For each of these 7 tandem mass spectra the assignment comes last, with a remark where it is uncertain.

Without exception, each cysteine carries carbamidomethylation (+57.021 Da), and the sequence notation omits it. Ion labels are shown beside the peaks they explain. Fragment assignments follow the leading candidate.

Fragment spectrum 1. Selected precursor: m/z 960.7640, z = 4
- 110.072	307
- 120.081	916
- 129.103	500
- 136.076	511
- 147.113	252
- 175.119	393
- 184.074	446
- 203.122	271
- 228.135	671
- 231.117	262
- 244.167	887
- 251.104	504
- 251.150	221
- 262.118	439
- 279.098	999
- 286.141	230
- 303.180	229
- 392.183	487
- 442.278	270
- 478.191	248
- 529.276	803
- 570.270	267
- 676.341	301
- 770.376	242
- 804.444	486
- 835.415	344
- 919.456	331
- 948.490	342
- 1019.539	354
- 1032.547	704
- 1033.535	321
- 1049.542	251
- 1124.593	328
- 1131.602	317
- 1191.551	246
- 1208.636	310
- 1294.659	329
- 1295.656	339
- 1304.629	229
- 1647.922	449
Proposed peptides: unidentified

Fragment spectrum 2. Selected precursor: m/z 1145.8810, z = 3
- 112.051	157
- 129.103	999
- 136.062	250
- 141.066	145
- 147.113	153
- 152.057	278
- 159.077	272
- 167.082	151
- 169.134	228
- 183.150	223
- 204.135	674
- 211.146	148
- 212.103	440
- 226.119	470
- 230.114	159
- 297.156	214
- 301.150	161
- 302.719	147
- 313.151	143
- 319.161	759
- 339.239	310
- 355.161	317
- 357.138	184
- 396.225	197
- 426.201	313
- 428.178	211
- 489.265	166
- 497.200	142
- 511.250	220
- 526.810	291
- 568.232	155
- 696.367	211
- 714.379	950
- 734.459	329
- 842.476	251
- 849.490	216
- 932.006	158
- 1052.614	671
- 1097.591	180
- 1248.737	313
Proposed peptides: no confident match

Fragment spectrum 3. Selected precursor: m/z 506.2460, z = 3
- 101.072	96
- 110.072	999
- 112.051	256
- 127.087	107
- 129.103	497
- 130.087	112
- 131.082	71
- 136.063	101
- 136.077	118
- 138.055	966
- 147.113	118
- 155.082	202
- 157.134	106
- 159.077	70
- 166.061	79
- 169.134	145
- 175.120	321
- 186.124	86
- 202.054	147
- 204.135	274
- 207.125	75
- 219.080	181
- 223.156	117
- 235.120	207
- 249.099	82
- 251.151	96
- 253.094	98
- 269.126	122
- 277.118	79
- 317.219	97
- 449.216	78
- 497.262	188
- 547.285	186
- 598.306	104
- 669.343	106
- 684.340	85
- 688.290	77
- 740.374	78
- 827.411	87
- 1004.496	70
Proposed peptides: not identified

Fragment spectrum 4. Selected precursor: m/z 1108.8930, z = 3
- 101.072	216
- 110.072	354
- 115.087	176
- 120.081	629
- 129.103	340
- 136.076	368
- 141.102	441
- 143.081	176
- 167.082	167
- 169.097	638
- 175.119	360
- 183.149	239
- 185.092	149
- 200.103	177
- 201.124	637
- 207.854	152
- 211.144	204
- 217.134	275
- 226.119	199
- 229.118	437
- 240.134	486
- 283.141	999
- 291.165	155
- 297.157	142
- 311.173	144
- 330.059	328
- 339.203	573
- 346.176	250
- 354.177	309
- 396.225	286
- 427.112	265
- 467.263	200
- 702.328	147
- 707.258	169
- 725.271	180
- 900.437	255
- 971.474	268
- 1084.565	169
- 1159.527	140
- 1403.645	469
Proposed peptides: no confident match

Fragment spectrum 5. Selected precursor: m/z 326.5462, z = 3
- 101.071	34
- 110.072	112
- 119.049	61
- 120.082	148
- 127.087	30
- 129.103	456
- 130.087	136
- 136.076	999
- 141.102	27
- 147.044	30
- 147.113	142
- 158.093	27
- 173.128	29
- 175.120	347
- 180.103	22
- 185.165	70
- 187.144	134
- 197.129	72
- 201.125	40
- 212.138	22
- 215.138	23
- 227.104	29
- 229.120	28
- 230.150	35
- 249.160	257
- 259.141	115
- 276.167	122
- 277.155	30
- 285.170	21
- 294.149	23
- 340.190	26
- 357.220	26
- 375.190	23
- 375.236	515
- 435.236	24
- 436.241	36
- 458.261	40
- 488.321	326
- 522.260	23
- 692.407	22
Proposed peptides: no confident match

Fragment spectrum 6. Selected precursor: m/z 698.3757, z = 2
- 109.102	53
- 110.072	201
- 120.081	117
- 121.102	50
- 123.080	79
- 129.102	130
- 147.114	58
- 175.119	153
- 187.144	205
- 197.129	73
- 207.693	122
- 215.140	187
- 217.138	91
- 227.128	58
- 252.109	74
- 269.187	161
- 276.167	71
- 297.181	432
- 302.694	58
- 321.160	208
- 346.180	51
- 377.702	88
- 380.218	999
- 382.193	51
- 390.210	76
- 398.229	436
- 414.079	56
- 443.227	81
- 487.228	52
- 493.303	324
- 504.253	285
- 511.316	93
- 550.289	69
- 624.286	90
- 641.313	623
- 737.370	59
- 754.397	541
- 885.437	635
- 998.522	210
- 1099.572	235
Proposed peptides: unidentified

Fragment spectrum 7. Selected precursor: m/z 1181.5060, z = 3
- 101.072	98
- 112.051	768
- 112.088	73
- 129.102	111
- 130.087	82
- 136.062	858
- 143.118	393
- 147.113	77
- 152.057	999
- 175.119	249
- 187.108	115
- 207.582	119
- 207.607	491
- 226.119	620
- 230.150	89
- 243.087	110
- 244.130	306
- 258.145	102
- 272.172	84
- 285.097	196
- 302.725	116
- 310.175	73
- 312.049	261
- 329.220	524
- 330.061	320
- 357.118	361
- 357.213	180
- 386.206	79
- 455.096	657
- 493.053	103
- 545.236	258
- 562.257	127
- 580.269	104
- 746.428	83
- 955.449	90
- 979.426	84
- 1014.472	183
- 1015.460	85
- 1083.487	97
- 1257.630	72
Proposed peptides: no peptide assigned

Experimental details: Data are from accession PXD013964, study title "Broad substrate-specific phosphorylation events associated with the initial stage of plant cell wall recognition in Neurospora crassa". The sample was taken from Neurospora crassa. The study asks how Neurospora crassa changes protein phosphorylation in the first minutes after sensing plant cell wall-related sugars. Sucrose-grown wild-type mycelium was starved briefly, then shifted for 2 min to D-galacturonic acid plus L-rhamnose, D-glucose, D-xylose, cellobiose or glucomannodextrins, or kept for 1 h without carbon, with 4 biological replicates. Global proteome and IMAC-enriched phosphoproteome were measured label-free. The digesting enzyme was trypsin. What were the spectra measured on? Q Exactive.